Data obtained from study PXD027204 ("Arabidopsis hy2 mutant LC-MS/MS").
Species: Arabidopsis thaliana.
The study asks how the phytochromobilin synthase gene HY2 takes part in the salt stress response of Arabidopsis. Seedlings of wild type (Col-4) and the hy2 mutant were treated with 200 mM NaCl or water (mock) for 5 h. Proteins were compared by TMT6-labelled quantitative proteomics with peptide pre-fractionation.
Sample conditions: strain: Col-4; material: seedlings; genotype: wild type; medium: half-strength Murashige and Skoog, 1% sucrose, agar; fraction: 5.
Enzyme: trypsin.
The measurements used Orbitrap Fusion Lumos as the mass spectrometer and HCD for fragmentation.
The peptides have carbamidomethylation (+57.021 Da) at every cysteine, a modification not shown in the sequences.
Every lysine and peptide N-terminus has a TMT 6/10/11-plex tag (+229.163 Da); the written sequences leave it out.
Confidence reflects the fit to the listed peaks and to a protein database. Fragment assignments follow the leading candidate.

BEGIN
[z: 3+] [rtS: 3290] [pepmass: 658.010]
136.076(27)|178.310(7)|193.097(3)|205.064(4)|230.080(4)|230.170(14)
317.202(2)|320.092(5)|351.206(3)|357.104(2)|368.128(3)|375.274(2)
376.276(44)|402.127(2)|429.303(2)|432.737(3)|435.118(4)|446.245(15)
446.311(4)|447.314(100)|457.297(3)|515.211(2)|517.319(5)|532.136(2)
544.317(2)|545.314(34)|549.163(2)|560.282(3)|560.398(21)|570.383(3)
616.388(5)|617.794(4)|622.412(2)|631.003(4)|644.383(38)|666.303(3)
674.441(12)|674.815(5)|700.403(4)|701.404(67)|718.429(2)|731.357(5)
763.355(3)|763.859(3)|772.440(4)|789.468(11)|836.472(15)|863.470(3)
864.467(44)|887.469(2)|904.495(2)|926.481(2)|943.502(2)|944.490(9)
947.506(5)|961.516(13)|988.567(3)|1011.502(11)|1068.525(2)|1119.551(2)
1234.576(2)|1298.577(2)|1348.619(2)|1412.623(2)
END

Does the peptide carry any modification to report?
Yes, as follows: oxidation on M7.

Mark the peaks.
447.31 [y2] | 701.40 [b5] | 864.47 [b6] | 376.28 [y1] | 644.38 [b4] | 545.31 [b3] | 136.08 [immonium Y] | 560.40 [y3] | 836.47 [a6] | 446.25 [b2] | 230.17 [intact tag] | 961.52 [y7] | 674.44 [y4] | 1011.50 [b7] | 789.47 [y5] | 944.49 [y7-NH3] | 517.32 [a3] | 616.39 [a4] | 947.51 [b7-CH4SO] | 320.09 [internal M[Oxidation]GD] | 435.12 [internal M[Oxidation]GDD] | 772.44 [y5-NH3] | 205.06 [internal M[Oxidation]G] | 368.13 [internal GYM[Oxidation]] | 1119.55 [b9-CH4SO] | 1412.62 [b11] | 402.13 [internal GDDN] | 904.50 [y6] | 943.50 [y7-H2O] | 887.47 [y6-NH3] | 1298.58 [b10] | 1234.58 [b10-CH4SO] | 1348.62 [b11-CH4SO] | 1068.53 [b8] | 429.30 [y2-H2O] | 317.20 [b1]

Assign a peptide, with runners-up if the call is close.
SEVVGYM[Oxidation]GDDNLAK
Estimated confidence: 0.99
Lower-ranked matches: n/a